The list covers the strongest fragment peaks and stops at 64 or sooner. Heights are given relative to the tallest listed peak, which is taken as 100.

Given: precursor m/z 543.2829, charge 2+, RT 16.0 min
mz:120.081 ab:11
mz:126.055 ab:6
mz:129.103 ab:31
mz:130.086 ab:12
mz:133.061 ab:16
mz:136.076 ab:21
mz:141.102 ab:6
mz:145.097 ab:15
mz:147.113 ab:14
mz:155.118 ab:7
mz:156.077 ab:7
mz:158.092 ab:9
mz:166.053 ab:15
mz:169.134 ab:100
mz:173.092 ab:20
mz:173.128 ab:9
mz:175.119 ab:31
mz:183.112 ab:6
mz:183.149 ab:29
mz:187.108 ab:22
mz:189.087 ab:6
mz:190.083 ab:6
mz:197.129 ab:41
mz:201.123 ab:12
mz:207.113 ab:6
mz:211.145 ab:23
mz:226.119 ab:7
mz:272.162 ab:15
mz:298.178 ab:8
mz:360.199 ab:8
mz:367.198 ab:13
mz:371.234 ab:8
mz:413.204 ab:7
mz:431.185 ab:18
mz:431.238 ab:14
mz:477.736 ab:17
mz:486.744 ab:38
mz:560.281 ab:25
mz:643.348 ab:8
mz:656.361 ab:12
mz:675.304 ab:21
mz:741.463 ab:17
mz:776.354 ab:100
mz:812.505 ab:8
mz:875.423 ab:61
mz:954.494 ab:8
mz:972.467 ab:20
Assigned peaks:
- y1-NH3, 158.092
- int PV-CO, 169.134
- int VT-CO, 173.128
- y1, 175.119
- int VT-H2O, 183.112
- a2, 183.149
- int PV, 197.129
- int VT, 201.123
- b2, 211.145
- int PVT, 298.178
- y3, 360.199
- int PVTD, 413.204
- y4, 431.238
- y9-H2O²⁺, 477.736
- y9²⁺, 486.744
- y5, 560.281
- y6, 675.304
- y7, 776.354
- y8, 875.423
- y9, 972.467
Proposed peptide: IPVTDEAGQR
Match confidence: firm, 99%
Modifications: none; Molecular formula: C45H76N14O17; Monoisotopic mass: 1084.5513 Da; Intensity explained: 63%; Cleavages seen: 8 of 9; Species: Mus musculus; Measured neutral mass: 1084.551 Da; Peptide ends: one end was not made by the enzyme; Stretches of unproven order: G8-Q9

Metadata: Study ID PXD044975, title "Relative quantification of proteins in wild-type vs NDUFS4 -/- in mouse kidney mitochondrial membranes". Source species: Mus musculus. Sample details: material: kidney mitochondrial membranes; genotype: Ndufs4 knockout (-/-); health: Leigh syndrome model; time: age 4-5 weeks. The digesting enzyme was trypsin. Fragmentation by HCD; spectra measured on Q Exactive HF.